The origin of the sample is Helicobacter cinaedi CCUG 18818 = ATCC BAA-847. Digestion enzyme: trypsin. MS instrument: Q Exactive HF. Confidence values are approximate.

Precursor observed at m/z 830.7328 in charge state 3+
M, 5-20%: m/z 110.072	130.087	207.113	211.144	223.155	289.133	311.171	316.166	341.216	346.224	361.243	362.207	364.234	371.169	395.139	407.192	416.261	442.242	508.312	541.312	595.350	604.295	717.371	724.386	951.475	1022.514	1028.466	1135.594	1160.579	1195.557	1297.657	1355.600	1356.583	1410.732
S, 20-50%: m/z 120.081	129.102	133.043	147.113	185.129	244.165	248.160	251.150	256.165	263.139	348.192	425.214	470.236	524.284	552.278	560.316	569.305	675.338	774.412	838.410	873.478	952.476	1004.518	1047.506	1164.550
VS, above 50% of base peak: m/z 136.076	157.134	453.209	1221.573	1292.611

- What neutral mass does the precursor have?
  Neutral mass: 2489.177 Da; formula: (m/z − 1.00728) × 3.

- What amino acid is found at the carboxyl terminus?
  It is lysine (K).

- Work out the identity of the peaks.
  m/z 147.11: y1 +K
m/z 248.16: y2 +T
m/z 361.24: y3 +I
m/z 508.31: y4 +F
m/z 595.35: y5 +S
m/z 724.39: y6 +E
m/z 952.48: y8 +NN
m/z 1195.56: y10 +NE
m/z 1355.60: y11 +C(cam)
m/z 185.13: b2 +AL
m/z 348.19: b3 +Y
m/z 951.48: b8
m/z 1022.51: b9 +A
m/z 1135.59: b10 +I
m/z 129.10: y1-H2O
m/z 130.09: y1-NH3
m/z 157.13: a2
m/z 316.17: internal PFA
m/z 362.21: internal FIT
m/z 395.14: internal YAC(cam)
m/z 120.08: imm(F)
m/z 133.04: imm(C(cam))
m/z 136.08: imm(Y)

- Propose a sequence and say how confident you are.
  * ALYAC(cam)KPFAIC(cam)NENNESFITK (0.99)